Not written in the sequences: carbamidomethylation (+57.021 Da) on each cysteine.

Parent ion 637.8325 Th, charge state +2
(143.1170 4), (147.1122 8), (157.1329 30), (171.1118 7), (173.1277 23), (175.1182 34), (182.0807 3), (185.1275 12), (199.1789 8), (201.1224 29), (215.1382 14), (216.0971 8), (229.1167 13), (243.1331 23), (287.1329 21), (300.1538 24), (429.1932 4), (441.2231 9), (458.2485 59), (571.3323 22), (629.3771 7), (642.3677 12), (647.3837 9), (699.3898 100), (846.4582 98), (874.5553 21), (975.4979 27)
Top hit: ADLEFGALPWR
P(correct): 99%
Modifications: none; Chemical formula: C60H87N15O16; Monoisotopic mass: 1273.6455 Da; Share of listed intensity explained: 81%; Bond coverage: 7 of 10; Measured neutral mass: 1273.650 Da
Labelled peaks:
(143.1170 4) [unknown], (147.1122 8) [unknown], (157.1329 30) [internal-AL-CO], (171.1118 7) [unknown], (173.1277 23) [unknown], (175.1182 34) [y1+], (182.0807 3) [unknown], (185.1275 12) [internal-AL], (199.1789 8) [unknown], (201.1224 29) [internal-DL-CO], (215.1382 14) [internal-LE-CO], (216.0971 8) [unknown], (229.1167 13) [internal-DL], (243.1331 23) [internal-LE], (287.1329 21) [unknown], (300.1538 24) [b3+], (429.1932 4) [b4+], (441.2231 9) [y3-NH3+], (458.2485 59) [y3+], (571.3323 22) [y4+], (629.3771 7) [unknown], (642.3677 12) [y5+], (647.3837 9) [unknown], (699.3898 100) [y6+], (846.4582 98) [y7+], (874.5553 21) [unknown], (975.4979 27) [y8+]

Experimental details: Protein cleavage by trypsin. Acquisition was done on Q Exactive HF.